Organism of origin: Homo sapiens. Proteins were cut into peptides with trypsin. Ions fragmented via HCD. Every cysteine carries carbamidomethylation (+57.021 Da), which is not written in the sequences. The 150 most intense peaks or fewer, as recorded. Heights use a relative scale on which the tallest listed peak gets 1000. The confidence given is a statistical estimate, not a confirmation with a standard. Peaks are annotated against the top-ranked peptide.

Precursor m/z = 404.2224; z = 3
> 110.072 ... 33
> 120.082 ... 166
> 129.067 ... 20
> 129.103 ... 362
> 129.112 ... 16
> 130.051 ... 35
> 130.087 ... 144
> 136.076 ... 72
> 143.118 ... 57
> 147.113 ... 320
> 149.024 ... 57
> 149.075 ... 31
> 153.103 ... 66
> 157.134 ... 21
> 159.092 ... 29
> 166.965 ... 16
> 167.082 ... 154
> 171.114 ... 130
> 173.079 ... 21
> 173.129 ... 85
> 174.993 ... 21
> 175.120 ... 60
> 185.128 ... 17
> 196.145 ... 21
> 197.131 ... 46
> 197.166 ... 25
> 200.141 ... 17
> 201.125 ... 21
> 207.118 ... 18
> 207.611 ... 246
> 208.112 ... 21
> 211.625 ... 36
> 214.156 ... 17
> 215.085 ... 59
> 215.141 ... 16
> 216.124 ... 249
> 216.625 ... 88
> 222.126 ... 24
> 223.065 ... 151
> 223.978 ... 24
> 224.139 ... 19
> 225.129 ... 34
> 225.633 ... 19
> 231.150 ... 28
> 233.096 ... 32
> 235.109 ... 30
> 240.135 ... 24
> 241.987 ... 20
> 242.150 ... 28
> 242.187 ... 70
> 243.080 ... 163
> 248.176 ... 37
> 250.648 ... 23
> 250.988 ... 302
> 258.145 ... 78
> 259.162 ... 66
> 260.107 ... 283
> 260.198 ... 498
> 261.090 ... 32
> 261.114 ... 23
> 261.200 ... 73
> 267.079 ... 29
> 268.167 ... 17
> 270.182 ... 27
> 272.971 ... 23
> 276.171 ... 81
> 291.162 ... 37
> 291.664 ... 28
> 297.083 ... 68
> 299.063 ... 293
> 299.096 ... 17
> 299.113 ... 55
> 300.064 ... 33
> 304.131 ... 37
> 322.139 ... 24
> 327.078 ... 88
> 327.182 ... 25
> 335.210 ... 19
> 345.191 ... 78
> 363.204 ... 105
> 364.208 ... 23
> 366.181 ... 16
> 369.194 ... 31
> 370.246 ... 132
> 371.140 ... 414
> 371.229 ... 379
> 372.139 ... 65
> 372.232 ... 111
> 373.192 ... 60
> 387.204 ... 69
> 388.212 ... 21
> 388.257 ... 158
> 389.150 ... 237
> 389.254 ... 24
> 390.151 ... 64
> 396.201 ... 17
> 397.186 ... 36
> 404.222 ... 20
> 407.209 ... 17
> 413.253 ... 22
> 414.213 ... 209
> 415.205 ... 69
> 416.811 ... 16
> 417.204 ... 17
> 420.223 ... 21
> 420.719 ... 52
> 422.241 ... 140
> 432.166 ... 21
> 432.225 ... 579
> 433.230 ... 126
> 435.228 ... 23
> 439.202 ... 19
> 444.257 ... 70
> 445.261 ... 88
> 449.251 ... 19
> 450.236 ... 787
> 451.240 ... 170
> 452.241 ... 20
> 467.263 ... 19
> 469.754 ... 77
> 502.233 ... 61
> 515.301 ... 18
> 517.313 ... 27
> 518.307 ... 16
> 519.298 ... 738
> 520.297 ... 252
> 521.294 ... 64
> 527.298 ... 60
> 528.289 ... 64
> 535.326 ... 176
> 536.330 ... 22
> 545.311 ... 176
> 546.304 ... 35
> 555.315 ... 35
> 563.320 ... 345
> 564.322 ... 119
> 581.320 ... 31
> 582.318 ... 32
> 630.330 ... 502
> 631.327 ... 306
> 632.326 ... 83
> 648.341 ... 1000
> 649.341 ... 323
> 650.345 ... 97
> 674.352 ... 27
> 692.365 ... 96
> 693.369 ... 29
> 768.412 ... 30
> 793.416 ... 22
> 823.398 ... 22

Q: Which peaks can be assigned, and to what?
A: {"120.082": "immonium F", "129.103": "y1-H2O+", "130.087": "y1-NH3+", "147.113": "y1+", "173.129": "internal-SI-CO", "201.125": "internal-SI", "214.156": "internal-QL-CO", "233.096": "internal-Q(deam)M-CO", "235.109": "internal-FS", "242.150": "internal-QL", "242.187": "y2-H2O+", "248.176": "a2+", "260.107": "internal-MQ", "260.198": "y2+", "261.090": "internal-Q(deam)M", "261.200": "y2+ 13C", "276.171": "b2+", "304.131": "internal-FSS-H2O", "322.139": "internal-FSS", "335.210": "a3+", "345.191": "b3-H2O+", "363.204": "b3+", "364.208": "b3+ 13C", "370.246": "y3-H2O+", "371.229": "y3-NH3+", "372.232": "y3-NH3+ 13C", "373.192": "internal-MQL", "388.257": "y3+", "389.150": "internal-Q(deam)MQ", "390.151": "internal-Q(deam)MQ 13C", "404.222": "p+++", "422.241": "a4+", "432.225": "b4-H2O+", "433.230": "b4-H2O+ 13C", "435.228": "internal-FSSI", "450.236": "b4+", "451.240": "b4+ 13C", "452.241": "b4+ 13C2", "502.233": "internal-IQ(deam)MQ", "519.298": "y4+", "520.297": "y4+ 13C", "535.326": "a5+", "536.330": "a5+ 13C", "545.311": "b5-H2O+", "563.320": "b5+", "564.322": "b5+ 13C", "648.341": "y5+", "649.341": "y5+ 13C", "650.345": "y5+ 13C2", "674.352": "b6-H2O+", "692.365": "b6+", "693.369": "b6+ 13C", "823.398": "b7+"}

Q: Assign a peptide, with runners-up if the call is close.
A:
- KFSSIQ(deam)MQLK, 0.99

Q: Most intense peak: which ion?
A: The peak at m/z 648.341 belongs to y5+, i.e. the last 5 residues (QMQLK), charge 1+.

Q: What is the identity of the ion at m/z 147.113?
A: The peak at m/z 147.113 is the ion y1+, which here means the last residue (K), charge 1+.